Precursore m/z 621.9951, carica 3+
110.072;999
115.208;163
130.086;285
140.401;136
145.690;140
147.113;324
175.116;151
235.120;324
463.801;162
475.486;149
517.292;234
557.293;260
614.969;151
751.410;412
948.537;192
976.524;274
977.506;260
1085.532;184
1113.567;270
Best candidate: ETYRLEALHPHEQLK
Estimated probability: 90%
Modified residues: none
Monoisotopic mass: 1862.9639 Da
Cleavages seen: 4 of 14
Neutral mass: 1862.963 Da
Fragment assignments: {"immonium H": 110.072, "y1-NH3": 130.086, "y1": 147.113, "int HP": 235.120, "y4": 517.292, "b9^2": 557.293, "y6": 751.410, "b8": 976.524, "b9": 1113.567}

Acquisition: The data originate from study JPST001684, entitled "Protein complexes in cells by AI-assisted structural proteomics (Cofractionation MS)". Sample: Bacillus subtilis subsp. subtilis str. 168. Recorded for this sample: strain: 168. The protease here was trypsin. Instrument: Q Exactive.